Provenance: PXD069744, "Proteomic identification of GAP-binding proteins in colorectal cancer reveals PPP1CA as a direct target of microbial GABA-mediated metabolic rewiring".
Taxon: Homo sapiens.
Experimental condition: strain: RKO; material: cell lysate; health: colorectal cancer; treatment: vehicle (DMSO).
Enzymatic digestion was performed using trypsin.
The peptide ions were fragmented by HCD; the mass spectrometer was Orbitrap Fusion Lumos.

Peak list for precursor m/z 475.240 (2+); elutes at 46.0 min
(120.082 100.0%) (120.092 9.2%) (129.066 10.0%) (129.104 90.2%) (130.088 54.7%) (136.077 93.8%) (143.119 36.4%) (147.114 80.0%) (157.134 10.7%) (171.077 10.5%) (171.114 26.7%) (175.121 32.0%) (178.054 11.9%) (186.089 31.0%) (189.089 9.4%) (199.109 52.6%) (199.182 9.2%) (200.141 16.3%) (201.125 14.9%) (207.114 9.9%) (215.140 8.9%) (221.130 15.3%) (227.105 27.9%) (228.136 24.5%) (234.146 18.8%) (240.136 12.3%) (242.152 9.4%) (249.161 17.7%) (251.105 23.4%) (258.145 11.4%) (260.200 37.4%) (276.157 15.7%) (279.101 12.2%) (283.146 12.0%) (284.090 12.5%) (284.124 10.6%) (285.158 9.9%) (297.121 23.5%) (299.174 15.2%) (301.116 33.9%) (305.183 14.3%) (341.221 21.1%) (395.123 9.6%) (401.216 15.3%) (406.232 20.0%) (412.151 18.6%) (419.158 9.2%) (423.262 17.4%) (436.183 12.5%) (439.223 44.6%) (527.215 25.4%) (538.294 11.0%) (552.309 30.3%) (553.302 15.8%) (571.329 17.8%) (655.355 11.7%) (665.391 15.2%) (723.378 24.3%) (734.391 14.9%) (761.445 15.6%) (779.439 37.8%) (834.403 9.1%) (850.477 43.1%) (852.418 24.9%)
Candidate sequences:
  PEGQDYLK, probability 99%
Chemical formula: C42H64N10O15; Explained intensity: 38%; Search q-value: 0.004; Protein's organism: Homo sapiens; Precursor neutral mass: 948.465 Da
Assignments:
- y1+, 147.114
- y2+, 260.200
- y3+, 423.262
- y4+, 538.294
- y6+, 723.378
- y7+, 852.418
- b2+, 227.105
- b3+, 284.124
- b5+, 527.215
- y1-H2O+, 129.104
- y1-NH3+, 130.088
- y7-H2O+, 834.403
- a2+, 199.109
- int. GQD, 301.116
- immonium Y, 136.077